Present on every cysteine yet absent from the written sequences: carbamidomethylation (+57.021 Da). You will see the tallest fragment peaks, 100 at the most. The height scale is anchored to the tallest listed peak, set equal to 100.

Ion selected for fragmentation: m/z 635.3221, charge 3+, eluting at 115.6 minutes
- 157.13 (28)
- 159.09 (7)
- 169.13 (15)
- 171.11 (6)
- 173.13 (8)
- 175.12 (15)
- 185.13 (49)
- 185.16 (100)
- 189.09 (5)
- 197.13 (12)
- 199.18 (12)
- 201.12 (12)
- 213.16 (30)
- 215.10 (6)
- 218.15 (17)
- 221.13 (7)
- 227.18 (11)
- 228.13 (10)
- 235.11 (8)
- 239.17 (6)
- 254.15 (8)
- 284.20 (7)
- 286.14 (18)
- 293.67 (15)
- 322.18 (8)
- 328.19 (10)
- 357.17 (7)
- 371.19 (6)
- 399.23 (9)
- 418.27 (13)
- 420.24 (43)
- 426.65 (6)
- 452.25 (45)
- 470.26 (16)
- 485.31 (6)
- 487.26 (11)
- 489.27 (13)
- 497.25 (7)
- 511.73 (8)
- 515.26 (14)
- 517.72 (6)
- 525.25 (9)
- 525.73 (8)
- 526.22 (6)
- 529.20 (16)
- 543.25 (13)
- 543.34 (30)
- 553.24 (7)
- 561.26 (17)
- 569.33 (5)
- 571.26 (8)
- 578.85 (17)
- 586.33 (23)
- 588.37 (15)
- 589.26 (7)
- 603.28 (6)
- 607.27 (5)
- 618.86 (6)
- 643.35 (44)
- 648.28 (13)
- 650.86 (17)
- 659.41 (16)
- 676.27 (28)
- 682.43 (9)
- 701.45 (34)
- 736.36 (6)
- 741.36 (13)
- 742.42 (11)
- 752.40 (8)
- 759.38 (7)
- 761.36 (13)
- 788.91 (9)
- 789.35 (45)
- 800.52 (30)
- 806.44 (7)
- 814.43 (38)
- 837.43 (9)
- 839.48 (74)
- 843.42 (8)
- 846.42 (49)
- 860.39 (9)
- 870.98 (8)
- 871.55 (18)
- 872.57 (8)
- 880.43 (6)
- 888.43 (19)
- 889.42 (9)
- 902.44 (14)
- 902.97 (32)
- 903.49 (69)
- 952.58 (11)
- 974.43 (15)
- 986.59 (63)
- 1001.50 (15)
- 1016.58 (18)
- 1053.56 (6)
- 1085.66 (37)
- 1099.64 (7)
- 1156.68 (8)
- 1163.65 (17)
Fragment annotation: 175.12 = y(1); 293.67 = y(6)++; 322.18 = y(7)++; 420.24 = y(9)++; 586.33 = y(6); 643.35 = y(7); 742.42 = y(8); 839.48 = y(9); 1053.56 = y(11)
Candidate peptides:
* GVLSDFMTDVPVGPGVASR (90%)
Mods: none; Molecular formula: C83H134N22O27S; Precursor mass error: -3.4 ppm; Explained intensity: 14%; Backbone bonds with an ion: 6 of 18; Observed mass: 1902.944 Da
Probably co-isolated: VLDFEHFLPM[Oxidation]LQTVAK, 3+, precursor 635.33. Ions: 213.16 = b(2); 218.15 = y(2); 328.19 = b(3); 418.27 = y(4); 659.41 = y(6); 741.36 = b(6); 806.44 = y(7); 1001.50 = b(8); 1016.58 = y(9); 1163.65 = y(10)

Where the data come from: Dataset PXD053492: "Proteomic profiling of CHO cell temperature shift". The biological material was derived from Cricetulus griseus. The sample: strain: CHO-K1 (monoclonal antibody producing); material: cells; medium: SFM-II; treatment: temperature shift to 31 °C. The peptides result from digestion with trypsin. Fragmentation: HCD; instrument: Orbitrap Eclipse.